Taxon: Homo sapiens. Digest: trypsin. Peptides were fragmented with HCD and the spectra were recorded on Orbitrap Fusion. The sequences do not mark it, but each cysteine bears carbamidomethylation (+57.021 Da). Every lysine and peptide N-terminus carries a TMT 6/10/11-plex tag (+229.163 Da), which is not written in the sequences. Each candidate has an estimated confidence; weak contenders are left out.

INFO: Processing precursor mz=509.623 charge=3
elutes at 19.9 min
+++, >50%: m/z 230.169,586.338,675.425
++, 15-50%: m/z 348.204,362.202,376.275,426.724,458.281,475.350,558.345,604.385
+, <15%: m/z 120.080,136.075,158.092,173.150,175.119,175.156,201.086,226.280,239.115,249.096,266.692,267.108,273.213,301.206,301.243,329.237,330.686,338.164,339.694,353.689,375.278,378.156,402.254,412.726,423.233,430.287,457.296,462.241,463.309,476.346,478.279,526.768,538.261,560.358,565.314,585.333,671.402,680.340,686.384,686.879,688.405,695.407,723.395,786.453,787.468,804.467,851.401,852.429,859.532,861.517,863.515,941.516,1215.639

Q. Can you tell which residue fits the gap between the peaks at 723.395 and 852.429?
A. For a gap of 129.034, the match is glutamate (E), with residue mass 129.043.

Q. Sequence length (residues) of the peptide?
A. Number of residues: 9.

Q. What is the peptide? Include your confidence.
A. VEQHEAEVK - 99%

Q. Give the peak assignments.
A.
- 586.34: b3
- 675.43: y4
- 230.17: tag ion
- 376.28: y1
- 458.28: b2
- 362.20: b4²⁺
- 426.72: b5²⁺
- 475.35: y2
- 604.39: y3
- 558.35: a3
- 804.47: y5
- 329.24: b1
- 301.24: a1
- 462.24: b6²⁺
- 723.40: b4
- 526.77: b7²⁺
- 353.69: b4-NH3²⁺
- 430.29: a2
- 786.45: y5-H2O
- 249.10: HE-H2O internal
- 267.11: HE internal
- 941.52: y6
- 852.43: b5
- 695.41: a4
- 201.09: EA internal
- 239.12: HE-CO internal

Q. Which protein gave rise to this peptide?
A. Coiled-coil domain-containing protein 102A (CCDC102A, Q96A19), residues 446 to 454.

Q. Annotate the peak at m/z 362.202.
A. That's b4²⁺ at m/z 362.202, in other words the first 4 residues (VEQH), charge 2+.

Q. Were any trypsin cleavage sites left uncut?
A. None.

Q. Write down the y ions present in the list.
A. y1, y2, y3, y4, y5 and y6.